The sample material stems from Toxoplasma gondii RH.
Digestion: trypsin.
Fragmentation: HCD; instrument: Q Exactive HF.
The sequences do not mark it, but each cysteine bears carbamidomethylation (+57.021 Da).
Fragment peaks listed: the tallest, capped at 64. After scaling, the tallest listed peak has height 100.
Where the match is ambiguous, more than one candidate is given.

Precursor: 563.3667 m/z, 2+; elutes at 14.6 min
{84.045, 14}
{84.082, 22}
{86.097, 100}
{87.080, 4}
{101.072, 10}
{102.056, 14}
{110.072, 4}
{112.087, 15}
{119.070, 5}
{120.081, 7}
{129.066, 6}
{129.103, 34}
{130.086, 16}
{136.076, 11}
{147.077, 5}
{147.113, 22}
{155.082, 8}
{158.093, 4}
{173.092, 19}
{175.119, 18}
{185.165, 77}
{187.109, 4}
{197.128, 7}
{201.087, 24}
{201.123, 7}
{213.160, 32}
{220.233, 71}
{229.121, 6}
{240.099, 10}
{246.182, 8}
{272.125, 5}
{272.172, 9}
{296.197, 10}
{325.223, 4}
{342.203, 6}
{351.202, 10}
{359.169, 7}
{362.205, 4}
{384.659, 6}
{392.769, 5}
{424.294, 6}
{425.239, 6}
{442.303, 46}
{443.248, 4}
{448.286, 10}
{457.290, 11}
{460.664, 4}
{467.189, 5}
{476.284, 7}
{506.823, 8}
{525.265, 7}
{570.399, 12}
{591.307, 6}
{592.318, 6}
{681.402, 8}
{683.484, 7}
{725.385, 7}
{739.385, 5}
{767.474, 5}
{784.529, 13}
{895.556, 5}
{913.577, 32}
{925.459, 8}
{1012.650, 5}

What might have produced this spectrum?
* IVETIKPVVK, confident, 99%

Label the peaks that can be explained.
imm E-H2O (84.05), imm K-NH3 (84.08), imm L/I (86.10), imm E (102.06), y1-H2O (129.10), y1-NH3 (130.09), y1 (147.11), a2 (185.17), internal PV (197.13), internal VE-CO (201.12), b2 (213.16), internal VE (229.12), y2 (246.18), internal PVV (296.20), internal KPV (325.22), b3 (342.20), y7(2+) (392.77), y4-H2O (424.29), b4-H2O (425.24), y4 (442.30), b4 (443.25), y8-H2O(2+) (448.29), y8(2+) (457.29), y9(2+) (506.82), y5 (570.40), y6 (683.48), y7 (784.53), y8-H2O (895.56), y8 (913.58), y9 (1012.65)

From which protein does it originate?
Alveolin domain containing intermediate filament IMC3 (BN1205_038290, A0A0F7V9N9), residues 229 to 238.

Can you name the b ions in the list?
b2, b3 and b4.

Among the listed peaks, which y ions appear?
y1, y2, y4, y5, y6, y7, y8 and y9.

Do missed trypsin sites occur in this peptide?
There are none.